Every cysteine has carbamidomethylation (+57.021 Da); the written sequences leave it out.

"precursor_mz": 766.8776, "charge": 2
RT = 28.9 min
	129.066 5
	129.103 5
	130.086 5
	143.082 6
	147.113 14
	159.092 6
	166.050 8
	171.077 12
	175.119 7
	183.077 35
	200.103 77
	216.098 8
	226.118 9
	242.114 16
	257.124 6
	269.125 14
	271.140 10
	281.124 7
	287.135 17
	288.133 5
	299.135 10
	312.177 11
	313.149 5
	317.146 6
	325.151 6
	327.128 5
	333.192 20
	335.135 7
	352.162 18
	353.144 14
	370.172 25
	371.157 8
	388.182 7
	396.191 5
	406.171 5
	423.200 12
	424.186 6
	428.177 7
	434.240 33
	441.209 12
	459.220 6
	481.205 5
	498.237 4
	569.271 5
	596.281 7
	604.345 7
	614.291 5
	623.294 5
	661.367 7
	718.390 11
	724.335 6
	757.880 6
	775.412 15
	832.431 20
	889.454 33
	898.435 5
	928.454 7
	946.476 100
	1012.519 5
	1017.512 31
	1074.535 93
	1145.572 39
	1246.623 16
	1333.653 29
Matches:
1. AQSTAGAGGGGGGGITWK 0.99
Modifications: none | Precursor error: +1.8 ppm | Explained intensity: 76% | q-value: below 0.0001 | Protein: Probable oxidoreductase (FRAAL3850, Q0RJ22) | Position in protein: 236-253 | Taxon: Frankia alni | Precursor neutral mass: 1531.741 Da | Stretches of unproven order: A1-Q2, G14-I15
Peaks accounted for: 147.11 y(1) +K, 333.19 y(2) +W, 434.24 y(3) +T, 604.35 y(5) +GI, 661.37 y(6) +G, 718.39 y(7) +G, 775.41 y(8) +G, 832.43 y(9) +G, 889.45 y(10) +G, 946.48 y(11) +G, 1017.51 y(12) +A, 1074.54 y(13) +G, 1145.57 y(14) +A, 1246.62 y(15) +T, 1333.65 y(16) +S, 200.10 b(2) +AQ, 287.14 b(3) +S, 388.18 b(4) +T, 459.22 b(5) +A, 129.10 y(1)-H2O, 130.09 y(1)-NH3, 183.08 b(2)-NH3, 269.13 b(3)-H2O, 370.17 b(4)-H2O, 371.16 b(4)-NH3, 441.21 b(5)-H2O, 569.27 b(7)-H2O, 129.07 int AG, 216.10 int QS, 257.12 int AGAG, 288.13 int TW, 299.14 int QST-H2O, 317.15 int QST, 159.09 immonium W

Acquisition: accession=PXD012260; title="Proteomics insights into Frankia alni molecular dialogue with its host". This one is from Frankia alni ACN14a. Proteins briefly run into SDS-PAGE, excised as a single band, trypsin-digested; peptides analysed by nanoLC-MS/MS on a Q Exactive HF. Sample conditions: strain: ACN14a. Digested with trypsin.